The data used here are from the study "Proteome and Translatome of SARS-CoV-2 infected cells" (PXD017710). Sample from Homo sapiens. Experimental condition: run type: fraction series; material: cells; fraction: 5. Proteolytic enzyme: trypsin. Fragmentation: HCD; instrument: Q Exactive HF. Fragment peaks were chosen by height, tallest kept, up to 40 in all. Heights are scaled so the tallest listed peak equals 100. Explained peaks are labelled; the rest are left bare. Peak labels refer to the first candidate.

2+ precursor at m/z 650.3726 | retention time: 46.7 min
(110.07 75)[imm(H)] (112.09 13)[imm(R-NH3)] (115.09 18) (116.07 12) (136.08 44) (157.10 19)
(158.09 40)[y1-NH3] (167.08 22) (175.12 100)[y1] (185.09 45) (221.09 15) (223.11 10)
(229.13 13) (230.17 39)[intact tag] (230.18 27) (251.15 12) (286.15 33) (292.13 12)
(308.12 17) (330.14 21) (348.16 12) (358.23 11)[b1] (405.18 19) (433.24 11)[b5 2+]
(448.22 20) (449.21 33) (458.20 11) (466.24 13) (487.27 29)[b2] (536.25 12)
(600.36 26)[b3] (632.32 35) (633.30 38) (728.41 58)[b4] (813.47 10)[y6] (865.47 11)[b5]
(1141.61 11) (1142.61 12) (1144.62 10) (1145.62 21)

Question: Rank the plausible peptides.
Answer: [TMT6plex]-QEIQHLFR
Reliability: secure